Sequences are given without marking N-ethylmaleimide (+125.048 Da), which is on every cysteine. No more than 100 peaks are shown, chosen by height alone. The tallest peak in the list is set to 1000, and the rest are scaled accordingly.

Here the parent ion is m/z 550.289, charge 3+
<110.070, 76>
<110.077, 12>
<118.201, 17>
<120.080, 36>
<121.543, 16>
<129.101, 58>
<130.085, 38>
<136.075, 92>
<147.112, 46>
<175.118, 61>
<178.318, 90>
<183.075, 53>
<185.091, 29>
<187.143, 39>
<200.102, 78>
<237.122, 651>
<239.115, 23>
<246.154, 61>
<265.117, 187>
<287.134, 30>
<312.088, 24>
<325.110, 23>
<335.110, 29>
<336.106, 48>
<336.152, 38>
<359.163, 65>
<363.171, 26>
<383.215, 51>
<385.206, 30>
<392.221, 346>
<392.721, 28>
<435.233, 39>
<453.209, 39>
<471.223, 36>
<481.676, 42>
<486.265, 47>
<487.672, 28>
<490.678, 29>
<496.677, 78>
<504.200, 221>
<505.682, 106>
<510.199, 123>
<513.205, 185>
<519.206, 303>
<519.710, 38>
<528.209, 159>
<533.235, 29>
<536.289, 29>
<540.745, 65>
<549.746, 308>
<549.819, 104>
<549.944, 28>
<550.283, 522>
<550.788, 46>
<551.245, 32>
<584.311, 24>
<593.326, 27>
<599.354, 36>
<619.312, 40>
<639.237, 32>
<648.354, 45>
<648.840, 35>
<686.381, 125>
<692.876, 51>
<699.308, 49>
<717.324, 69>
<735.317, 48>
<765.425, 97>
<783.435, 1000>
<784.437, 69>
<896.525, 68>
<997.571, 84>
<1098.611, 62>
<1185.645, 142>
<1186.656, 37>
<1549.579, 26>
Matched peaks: 147.112: y1, 486.265: y4, 599.354: y5, 686.381: y6, 783.435: y7, 392.221: y7²⁺, 896.525: y8, 997.571: y9, 1098.611: y10, 1185.645: y11, 593.326: y11²⁺, 692.876: y13²⁺, 265.117: b2, 336.152: b3, 129.101: y1-H2O, 130.085: y1-NH3, 765.425: y7-H2O, 383.215: y7-H2O²⁺, 648.354: y12-H2O²⁺, 648.840: y12-NH3²⁺, 533.235: b5-H2O, 237.122: a2, 185.091: int(PS), 200.102: int(AQ), 239.115: int(HT), 287.134: int(AQS), 435.233: int(PSLH), 110.070: imm H, 136.075: imm Y, 392.721: y7²⁺ iso1, 784.437: y7 iso1, 1186.656: y11 iso1
Proposed peptide: TYAQSTTIPSLHTTK
Estimated confidence: very strong
PTMs: none; Monoisotopic mass: 1647.8468 Da; Matched intensity: 52%; Backbone bonds with an ion: 11 of 14; Measured neutral mass: 1647.845 Da

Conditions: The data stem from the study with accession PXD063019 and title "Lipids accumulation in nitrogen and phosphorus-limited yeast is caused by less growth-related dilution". Organisms in this study: Yarrowia lipolytica and Rhodotorula toruloides. Conditions of this sample: strain: IFO0880; material: cells; method: label-free data-dependent acquisition, Orbitrap Fusion Lumos. Proteins were proteolysed with trypsin. Acquired with HCD fragmentation.